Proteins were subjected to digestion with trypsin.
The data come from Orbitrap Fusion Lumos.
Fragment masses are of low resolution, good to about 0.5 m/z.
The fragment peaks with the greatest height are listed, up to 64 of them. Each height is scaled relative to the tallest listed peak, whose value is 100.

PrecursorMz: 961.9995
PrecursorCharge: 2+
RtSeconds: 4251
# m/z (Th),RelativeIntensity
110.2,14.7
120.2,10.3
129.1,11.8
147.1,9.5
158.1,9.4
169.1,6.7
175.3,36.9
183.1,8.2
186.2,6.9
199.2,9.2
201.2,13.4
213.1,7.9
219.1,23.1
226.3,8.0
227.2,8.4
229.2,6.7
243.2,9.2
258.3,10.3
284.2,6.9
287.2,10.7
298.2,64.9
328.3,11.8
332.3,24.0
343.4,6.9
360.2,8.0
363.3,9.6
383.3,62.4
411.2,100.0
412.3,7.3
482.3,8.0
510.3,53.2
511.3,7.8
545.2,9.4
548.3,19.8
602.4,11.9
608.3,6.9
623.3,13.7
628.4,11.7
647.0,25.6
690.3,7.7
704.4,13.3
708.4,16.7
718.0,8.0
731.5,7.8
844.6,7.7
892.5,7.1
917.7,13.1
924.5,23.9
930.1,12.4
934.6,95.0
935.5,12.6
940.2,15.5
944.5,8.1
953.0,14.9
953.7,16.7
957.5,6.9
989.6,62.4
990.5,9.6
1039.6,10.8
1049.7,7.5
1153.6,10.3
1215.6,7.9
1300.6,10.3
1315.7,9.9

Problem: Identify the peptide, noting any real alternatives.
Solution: FALIGESRDPEYTVGLR
ID confidence: firm
Could also be: -

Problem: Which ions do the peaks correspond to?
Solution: {"158.1": "y1-NH3", "175.3": "y1", "201.2": "b2-H2O", "219.1": "b2", "328.3": "y3-NH3", "332.3": "b3", "608.3": "b11(2+)", "647.0": "y11(2+)", "708.4": "y6", "934.6": "y8", "935.5": "y8 isotope", "953.0": "parent-H2O(2+)", "989.6": "b9", "990.5": "b9 isotope", "1049.7": "y9", "1215.6": "b11"}

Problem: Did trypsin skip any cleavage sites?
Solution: Cleavage did not occur after R8; the total is 1.

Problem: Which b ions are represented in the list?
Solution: b2, b3, b9 and b11.

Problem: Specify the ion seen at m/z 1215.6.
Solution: m/z: 1215.6 | Ion: b11 | Description: the first 11 residues (FALIGESRDPE), charge 1+